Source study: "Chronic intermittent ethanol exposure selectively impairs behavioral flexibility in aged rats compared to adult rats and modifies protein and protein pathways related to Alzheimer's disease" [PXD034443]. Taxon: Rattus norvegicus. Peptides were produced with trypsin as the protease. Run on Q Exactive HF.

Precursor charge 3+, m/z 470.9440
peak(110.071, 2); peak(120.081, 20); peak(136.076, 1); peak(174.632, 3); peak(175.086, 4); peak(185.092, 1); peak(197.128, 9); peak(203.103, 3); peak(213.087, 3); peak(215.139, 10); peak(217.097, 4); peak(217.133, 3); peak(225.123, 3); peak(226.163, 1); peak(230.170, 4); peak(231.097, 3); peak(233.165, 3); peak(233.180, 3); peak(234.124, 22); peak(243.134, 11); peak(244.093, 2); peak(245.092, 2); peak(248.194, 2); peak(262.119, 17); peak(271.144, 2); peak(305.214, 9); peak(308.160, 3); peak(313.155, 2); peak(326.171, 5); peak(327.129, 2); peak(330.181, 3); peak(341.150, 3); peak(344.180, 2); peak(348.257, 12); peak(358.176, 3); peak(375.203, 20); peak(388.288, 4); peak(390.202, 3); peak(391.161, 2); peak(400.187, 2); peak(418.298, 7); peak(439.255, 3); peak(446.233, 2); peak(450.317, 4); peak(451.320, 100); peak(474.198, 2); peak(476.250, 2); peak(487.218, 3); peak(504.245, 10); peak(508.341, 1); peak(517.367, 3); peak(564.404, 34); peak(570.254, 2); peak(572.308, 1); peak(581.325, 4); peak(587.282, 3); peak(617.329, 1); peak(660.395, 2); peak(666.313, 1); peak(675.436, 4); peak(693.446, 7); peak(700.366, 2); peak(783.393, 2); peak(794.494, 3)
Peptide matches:
#1 NFLELTELK[+304.2071], probability 0.99
Formula: C59[13C]7H108N12[15N]2O19; Mass error: +0.8 ppm; Explained intensity: 75%; Protein match: V-type proton ATPase 116 kDa subunit a 1 (Atp6v0a1, P25286); Residues: 121-129; Taxon: Rattus norvegicus; Measured neutral mass: 1409.810 Da
Annotation: immonium F = 120.081, int. LT-H2O = 197.128, int. TE-CO = 203.103, int. TE-H2O = 213.087, int. LT = 215.139, int. LE-H2O = 225.123, y(1)^2 = 226.163, int. TE = 231.097, a(2) = 234.124, int. LE = 243.134, b(2)-NH3 = 245.092, b(2) = 262.119, whole tag = 305.214, int. ELT-H2O = 326.171, int. ELT = 344.180, b(3)-NH3 = 358.176, b(3) = 375.203, int. FLE = 390.202, y(1) = 451.320, a(4) = 476.250, b(4)-NH3 = 487.218, b(4) = 504.245, y(2) = 564.404, b(5) = 617.329, y(3)-H2O = 675.436, y(3) = 693.446, b(6)-H2O = 700.366, y(4) = 794.494